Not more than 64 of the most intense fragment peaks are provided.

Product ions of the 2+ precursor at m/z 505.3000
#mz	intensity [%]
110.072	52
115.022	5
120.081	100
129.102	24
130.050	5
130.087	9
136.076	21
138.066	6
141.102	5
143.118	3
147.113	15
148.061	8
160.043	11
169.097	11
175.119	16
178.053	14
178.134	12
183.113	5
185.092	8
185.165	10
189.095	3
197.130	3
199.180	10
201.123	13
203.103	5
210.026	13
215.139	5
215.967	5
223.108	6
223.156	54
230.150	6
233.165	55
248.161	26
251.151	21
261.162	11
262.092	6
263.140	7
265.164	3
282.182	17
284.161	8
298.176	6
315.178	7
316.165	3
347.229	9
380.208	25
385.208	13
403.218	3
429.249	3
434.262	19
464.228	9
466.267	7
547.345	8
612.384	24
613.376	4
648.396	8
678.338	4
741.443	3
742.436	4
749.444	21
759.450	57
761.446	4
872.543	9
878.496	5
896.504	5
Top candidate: IFTTLSVTK (confident)
Formula: C47H80N10O14
Precursor error: -0.1 ppm
Share of listed intensity explained: 37%
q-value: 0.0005
Species: Mus musculus
Neutral mass: 1008.585 Da
Identified fragments: 120.081 [immonium F], 129.102 [y1-H2O], 130.087 [y1-NH3], 147.113 [y1], 230.150 [y2-H2O], 233.165 [a2], 248.161 [y2], 261.162 [b2], 347.229 [y3], 403.218 [internal TTLS], 434.262 [y4], 547.345 [y5], 648.396 [y6], 749.444 [y7], 878.496 [y8-H2O], 896.504 [y8]

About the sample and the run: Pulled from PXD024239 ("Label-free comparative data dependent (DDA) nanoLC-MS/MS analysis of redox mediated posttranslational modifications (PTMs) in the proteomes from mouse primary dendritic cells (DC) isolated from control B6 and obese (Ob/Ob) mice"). The sample was obtained from Mus musculus. The study asks whether obesity and type 2 diabetes-like metabolic conditions increase glycation, glycoxidation and carbonylation of proteins in antigen presenting cells. Dendritic cells were isolated from leptin-deficient Ob/Ob mice and age-matched C57BL/6 controls in biological triplicates, and label-free bottom-up proteomics mapped redox-mediated post-translational modifications. The peptides result from digestion with trypsin. Instrument | Q Exactive HF.